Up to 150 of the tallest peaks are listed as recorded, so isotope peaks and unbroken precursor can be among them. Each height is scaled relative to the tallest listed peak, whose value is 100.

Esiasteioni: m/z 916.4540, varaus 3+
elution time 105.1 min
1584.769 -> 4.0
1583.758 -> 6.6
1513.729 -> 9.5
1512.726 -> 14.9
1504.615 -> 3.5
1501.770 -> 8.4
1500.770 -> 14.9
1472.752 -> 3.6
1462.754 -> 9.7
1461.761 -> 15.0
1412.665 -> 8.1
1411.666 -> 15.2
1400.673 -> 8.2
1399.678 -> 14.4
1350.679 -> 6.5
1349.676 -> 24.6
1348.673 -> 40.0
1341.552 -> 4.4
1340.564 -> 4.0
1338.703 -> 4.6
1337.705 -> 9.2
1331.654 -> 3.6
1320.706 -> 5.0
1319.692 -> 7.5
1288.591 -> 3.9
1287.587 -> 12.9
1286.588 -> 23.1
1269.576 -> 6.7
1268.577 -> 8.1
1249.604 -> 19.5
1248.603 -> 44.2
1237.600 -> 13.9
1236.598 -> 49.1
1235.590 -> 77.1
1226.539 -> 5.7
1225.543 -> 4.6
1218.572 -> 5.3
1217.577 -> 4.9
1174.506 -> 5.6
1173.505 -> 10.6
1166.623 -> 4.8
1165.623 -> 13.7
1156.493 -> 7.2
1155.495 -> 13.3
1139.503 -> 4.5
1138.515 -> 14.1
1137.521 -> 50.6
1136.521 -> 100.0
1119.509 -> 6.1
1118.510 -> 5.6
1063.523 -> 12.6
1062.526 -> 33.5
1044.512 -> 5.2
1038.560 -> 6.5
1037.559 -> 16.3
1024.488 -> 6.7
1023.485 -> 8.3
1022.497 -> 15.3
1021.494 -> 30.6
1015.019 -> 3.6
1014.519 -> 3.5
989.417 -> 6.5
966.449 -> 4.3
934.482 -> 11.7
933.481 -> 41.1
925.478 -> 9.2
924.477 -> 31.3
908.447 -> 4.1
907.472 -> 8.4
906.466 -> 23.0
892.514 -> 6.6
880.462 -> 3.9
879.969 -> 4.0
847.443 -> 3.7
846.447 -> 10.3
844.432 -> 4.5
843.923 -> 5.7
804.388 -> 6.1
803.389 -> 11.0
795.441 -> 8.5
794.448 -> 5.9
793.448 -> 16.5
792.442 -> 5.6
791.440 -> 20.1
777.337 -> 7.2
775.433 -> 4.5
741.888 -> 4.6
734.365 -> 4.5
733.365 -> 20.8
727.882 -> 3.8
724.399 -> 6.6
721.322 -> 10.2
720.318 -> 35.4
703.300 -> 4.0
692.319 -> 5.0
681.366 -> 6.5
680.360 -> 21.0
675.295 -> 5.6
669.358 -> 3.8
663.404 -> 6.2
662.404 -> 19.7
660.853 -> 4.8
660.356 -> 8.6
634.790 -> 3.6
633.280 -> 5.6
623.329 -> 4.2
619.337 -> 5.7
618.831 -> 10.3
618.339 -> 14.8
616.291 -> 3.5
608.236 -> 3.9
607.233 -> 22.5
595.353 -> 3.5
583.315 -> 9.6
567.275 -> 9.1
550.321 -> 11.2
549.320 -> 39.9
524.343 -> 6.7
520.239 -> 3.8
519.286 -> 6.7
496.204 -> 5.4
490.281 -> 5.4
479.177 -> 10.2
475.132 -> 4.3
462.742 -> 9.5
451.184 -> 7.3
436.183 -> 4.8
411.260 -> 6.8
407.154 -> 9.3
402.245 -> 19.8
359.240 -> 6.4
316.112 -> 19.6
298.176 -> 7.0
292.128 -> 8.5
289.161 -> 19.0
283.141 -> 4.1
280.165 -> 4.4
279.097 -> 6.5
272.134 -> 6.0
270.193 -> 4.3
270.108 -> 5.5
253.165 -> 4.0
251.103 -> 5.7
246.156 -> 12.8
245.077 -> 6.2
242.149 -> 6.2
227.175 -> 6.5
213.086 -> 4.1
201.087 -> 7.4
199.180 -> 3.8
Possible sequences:
- AEDYQIGPDPSLLLVDDDEIFLNR (prob. 99%)
Mods: none | Calculated mass: 2746.3338 Da | Error: +2.3 ppm | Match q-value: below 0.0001 | Protein match: Photosynthetic apparatus regulatory protein RegA (Pden_2781, A1B5S1) | Location: 2-25 | Neutral mass: 2746.340 Da
Ion assignments: 199.180 is int(LL-CO) | 201.087 is b2 | 213.086 is int(PD) | 227.175 is int(LL) | 242.149 is int(QI) | 245.077 is int(ED) | 251.103 is int(DY-CO) | 270.108 is int(GPD) | 272.134 is y2-NH3 | 279.097 is int(DY) | 280.165 is int(PSL-H2O) | 289.161 is y2 | 292.128 is int(YQ) | 298.176 is int(PSL) | 316.112 is b3 | 402.245 is y3 | 407.154 is int(DYQ) | 411.260 is int(PSLL) | 451.184 is a4 | 475.132 is int(DDDE) | 479.177 is b4 | 520.239 is int(DYQI) | 524.343 is int(PSLLL) | 607.233 is b5 | 608.236 is b5 13C | 662.404 is y5 | 663.404 is y5 13C | 720.318 is b6 | 721.322 is b6 13C | 777.337 is b7 | 791.440 is y6 | 792.442 is y6 13C | 879.969 is y15 2+ | 906.466 is y7 | 907.472 is y7 13C | 989.417 is b9 | 1014.519 is y18 2+ | 1015.019 is y18 2+ 13C | 1021.494 is y8 | 1022.497 is y8 13C | 1118.510 is y9-H2O | 1119.509 is y9-H2O 13C | 1136.521 is y9 | 1137.521 is y9 13C | 1138.515 is y9 13C2 | 1155.495 is b11-H2O | 1156.493 is b11-H2O 13C | 1173.505 is b11 | 1174.506 is b11 13C | 1217.577 is y10-H2O | 1218.572 is y10-NH3 | 1235.590 is y10 | 1236.598 is y10 13C | 1237.600 is y10 13C2 | 1268.577 is b12-H2O | 1269.576 is b12-H2O 13C | 1286.588 is b12 | 1287.587 is b12 13C | 1288.591 is b12 13C2 | 1331.654 is y11-NH3 | 1348.673 is y11 | 1349.676 is y11 13C | 1350.679 is y11 13C2 | 1399.678 is b13 | 1400.673 is b13 13C | 1461.761 is y12 | 1462.754 is y12 13C
Apparently also in the isolation window: LRPEVEAELQATYWESLDQMLAR/3 at m/z 916.79, with 246.156 is y2 | 270.193 is b2 | 359.240 is y3 | 490.281 is y4 | 595.353 is b5 | 618.339 is y5 | 724.399 is b6 | 733.365 is y6 | 846.447 is y7 | 924.477 is b8 | 933.481 is y8 | 1037.559 is b9 | 1062.526 is y9 | 1165.623 is b10 | 1248.603 is y10 | 1337.705 is b12 | 1411.666 is y11 | 1500.770 is b13 | 1583.758 is y13

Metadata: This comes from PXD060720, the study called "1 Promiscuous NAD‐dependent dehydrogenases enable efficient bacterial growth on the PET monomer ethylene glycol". The sample under study is from Paracoccus denitrificans SD1. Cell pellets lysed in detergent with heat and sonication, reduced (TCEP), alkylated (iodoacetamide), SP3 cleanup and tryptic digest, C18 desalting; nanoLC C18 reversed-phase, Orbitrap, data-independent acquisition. Digested with trypsin. Data were collected with HCD fragmentation on Orbitrap Exploris 480.